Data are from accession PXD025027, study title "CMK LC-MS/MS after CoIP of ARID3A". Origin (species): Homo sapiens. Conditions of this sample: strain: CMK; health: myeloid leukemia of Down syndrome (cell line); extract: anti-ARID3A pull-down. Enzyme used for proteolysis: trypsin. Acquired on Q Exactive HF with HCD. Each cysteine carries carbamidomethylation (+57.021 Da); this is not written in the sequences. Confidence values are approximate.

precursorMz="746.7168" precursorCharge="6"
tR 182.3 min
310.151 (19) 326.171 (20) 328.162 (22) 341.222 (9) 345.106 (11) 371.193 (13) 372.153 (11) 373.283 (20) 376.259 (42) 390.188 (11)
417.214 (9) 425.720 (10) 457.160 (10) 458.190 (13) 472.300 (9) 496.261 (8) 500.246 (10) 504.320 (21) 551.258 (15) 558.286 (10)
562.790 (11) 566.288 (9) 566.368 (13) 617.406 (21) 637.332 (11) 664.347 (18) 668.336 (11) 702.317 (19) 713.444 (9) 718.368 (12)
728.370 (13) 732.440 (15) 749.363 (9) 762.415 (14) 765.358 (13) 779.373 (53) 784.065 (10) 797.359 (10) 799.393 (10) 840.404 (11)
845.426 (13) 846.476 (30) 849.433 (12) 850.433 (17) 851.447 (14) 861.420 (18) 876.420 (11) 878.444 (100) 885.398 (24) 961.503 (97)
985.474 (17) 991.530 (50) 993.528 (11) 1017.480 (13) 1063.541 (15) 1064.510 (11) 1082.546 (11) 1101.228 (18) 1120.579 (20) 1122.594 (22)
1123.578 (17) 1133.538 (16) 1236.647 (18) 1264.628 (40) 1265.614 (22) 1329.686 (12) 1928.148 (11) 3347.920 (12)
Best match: LGEHNIDVLEGNEQFINAAKIITHPNFNGNTLDNDIMLIK (prob. 90%)
Molecular formula: C197H312N54O63S
Intensity explained: 46%
Backbone bonds with an ion: 14 of 39
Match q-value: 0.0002
Protein: Trypsin (P00761)
Residues: 58-97
Species: Sus scrofa
Stretches of unproven order: L1-G2, E3-N5, G11-P25, N26-L32, L38-K40
Fragment matches: 345.106 = internal DND, 372.153 = internal NEQ, 373.283 = y3, 390.188 = b7++, 458.190 = internal LDND, 496.261 = b9++, 504.320 = y4, 551.258 = b5, 617.406 = y5, 664.347 = b6, 702.317 = b13-NH3++, 718.368 = y38^6, 732.440 = y6, 779.373 = b7, 846.476 = y7, 861.420 = y15++, 878.444 = b8, 961.503 = y8, 991.530 = b9, 1120.579 = b10, 1329.686 = y12-NH3